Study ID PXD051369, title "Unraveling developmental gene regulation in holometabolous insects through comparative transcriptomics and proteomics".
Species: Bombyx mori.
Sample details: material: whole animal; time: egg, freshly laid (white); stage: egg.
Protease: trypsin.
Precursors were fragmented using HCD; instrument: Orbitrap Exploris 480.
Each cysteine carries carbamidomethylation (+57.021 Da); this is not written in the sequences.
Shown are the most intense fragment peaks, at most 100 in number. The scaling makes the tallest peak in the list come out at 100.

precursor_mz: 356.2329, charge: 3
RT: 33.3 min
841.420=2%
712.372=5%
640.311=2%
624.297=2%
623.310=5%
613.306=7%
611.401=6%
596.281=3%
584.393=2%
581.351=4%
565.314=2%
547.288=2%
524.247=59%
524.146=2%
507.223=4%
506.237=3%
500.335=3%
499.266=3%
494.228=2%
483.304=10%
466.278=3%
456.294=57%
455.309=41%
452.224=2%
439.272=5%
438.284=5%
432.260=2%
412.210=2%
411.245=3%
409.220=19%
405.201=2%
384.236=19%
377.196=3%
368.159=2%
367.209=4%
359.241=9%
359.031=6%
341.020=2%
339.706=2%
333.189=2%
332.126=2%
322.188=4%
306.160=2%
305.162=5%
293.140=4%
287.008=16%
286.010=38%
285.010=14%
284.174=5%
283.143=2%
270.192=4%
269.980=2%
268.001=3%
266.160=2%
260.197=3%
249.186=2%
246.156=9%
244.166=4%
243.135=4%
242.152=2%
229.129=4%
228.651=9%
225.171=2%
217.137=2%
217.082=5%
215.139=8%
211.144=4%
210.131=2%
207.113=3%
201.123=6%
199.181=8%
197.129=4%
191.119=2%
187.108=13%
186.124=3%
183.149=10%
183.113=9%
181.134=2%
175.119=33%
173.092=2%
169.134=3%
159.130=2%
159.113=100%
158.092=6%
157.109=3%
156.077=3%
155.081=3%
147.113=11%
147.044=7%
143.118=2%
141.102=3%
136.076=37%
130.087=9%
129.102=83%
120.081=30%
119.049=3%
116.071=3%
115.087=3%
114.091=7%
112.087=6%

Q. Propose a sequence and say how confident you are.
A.
- RLNVKPIAR	0.99

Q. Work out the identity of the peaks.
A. {"y1+": 175.119, "y2+": 246.156, "y3+": 359.241, "y4+": 456.294, "y4++": 228.651, "y5+": 584.393, "b2+": 270.192, "b3+": 384.236, "b4+": 483.304, "b5+": 611.401, "y1-H2O+": 157.109, "y1-NH3+": 158.092, "y2-NH3+": 229.129, "y4-H2O+": 438.284, "y4-NH3+": 439.272, "b3-NH3+": 367.209, "b4-NH3+": 466.278, "a4+": 455.309, "imm(R-NH3)": 112.087}

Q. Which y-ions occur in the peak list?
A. y1, y2, y3, y4 and y5.

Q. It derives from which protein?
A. acetyl-CoA C-acetyltransferase (AACT_Bm, A5A797), residues 252 to 260; the same sequence is also encoded elsewhere (other genes: 1).

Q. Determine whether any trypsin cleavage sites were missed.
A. 1, on the C-terminal side of R1.

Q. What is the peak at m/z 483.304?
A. That peak, m/z 483.304, is b4+: the first 4 residues (RLNV), charge 1+.